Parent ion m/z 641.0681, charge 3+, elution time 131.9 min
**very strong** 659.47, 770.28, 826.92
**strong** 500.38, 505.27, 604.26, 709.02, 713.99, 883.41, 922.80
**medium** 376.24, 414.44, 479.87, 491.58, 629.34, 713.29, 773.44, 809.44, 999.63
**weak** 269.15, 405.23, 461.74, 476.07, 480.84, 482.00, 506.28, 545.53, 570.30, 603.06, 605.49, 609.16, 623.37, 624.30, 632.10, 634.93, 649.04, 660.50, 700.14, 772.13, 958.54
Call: [TMT6plex]-ILNAPALPANLVEK[TMT6plex] (confidence 90%)
PTMs: a TMT 6/10/11-plex tag on the N-terminus and a TMT 6/10/11-plex tag on K14; Elemental formula: C83[13C]8H155N19[15N]2O23; Error: +0.6 ppm; From protein: E3 ubiquitin-protein ligase HERC2 (PAPYR_6903, A0ABQ8UH86); Protein positions: 849-862; Protein's organism: Paratrimastix pyriformis; Measured neutral mass: 1920.182 Da; Order taken from the database: I1-N3, A4-A6, P8-N10
Peak annotations:
659.47: b11++
709.02: b12++
505.27: y2
922.80: b7
604.26: y3
500.38: y7++
376.24: y1
491.58: y7-H2O++ or y7-NH3++
773.44: b13++
809.44: b6
999.63: y7
623.37: b4-H2O
603.06: b10++
461.74: b7++
632.10: y10-H2O++
506.28: y2 iso1
570.30: b3

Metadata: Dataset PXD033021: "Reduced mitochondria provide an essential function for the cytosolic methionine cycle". The sample is from Paratrimastix pyriformis. Sample conditions: material: cells; tmt channels: differential centrifugation subcellular fractions (LOPIT). Digestion: trypsin. Run on Orbitrap Fusion, fragmented with CID. Fragment m/z values are accurate only to about 0.5.